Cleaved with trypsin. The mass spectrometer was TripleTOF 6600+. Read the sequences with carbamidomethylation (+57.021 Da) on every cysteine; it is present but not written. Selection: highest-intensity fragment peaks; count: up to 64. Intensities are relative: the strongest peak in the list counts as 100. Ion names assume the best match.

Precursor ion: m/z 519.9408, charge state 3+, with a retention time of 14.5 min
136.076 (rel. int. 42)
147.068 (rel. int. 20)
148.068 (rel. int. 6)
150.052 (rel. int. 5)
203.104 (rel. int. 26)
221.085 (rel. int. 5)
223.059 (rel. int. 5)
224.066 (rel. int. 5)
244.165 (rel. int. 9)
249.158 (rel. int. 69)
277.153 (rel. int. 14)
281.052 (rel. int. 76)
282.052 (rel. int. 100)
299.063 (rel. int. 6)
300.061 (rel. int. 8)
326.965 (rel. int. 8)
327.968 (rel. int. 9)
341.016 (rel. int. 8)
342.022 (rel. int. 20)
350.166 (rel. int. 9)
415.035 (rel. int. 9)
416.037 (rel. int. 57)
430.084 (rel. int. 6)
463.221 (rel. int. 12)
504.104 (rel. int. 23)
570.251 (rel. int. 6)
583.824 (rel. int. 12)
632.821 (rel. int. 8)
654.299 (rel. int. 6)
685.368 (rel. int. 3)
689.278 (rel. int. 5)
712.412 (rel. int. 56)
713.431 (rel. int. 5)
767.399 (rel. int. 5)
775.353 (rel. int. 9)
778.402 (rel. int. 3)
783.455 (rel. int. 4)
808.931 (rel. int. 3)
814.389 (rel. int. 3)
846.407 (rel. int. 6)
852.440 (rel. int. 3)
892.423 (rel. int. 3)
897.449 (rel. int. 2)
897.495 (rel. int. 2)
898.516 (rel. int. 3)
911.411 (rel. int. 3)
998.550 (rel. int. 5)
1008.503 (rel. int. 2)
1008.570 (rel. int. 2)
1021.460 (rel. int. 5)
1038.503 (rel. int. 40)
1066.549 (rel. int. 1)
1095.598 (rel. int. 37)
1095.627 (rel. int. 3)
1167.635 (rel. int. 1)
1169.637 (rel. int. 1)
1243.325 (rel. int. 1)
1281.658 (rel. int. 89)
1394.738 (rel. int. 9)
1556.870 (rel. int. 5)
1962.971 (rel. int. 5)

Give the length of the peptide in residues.
A total of 14 residues.

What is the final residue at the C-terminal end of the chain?
K, that is, lysine.

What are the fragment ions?
y2+ +PK = 244.165 | y6+ = 712.412 | y7+ +A = 783.455 | y8+ +N = 897.495 | y9+ +T = 998.550 | y10+ +P = 1095.598 | y11++ +A = 583.824 | y12+ +D = 1281.658 | y13+ +I = 1394.738 | b2+ +YI = 277.153 | b4+ +DA = 463.221 | b7+ +PTN = 775.353 | b8+ +A = 846.407 | y12-NH3++ = 632.821 | a2+ = 249.158 | imm Y = 136.076

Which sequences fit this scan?
YIDAPTNAPGWKPK (almost certain)

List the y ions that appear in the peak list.
y2, y6, y7, y8, y9, y10, y11, y12 and y13.

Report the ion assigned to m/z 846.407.
The annotation at m/z 846.407 is b8+, which stands for the first 8 residues (YIDAPTNA), charge 1+.

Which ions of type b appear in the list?
b2, b4, b7 and b8.

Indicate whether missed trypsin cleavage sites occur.
No, none.